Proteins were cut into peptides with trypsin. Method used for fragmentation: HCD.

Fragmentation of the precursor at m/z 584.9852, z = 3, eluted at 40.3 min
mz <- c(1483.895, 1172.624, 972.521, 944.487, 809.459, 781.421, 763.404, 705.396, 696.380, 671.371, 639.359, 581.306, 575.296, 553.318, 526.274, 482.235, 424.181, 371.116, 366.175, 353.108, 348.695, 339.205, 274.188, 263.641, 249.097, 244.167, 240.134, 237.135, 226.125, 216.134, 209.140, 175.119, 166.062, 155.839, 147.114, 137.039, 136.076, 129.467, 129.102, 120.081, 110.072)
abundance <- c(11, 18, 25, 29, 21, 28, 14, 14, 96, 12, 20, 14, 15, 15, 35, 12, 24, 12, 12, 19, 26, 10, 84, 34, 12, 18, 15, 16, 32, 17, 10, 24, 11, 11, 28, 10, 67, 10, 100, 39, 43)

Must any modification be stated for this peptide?
No modification to report.

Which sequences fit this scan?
{"SKEHVTVYLGLHDVR": "almost certain, 99%"}

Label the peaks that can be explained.
696.380	y6
274.188	y2
136.076	immonium Y
110.072	immonium H
526.274	y4
263.641	y4 2+
944.487	b8
781.421	b7
348.695	y6 2+
972.521	y8
175.119	y1
809.459	y7
639.359	y5
216.134	b2
237.135	int HV
581.306	b5
763.404	b7-H2O
366.175	int EHV
482.235	b4
209.140	int HV-CO

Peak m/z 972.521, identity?
m/z 972.521 is due to y8, that is, the last 8 residues (YLGLHDVR), charge 1+.

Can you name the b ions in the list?
b2, b4, b5, b7 and b8.

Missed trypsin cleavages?
1 altogether: after K2.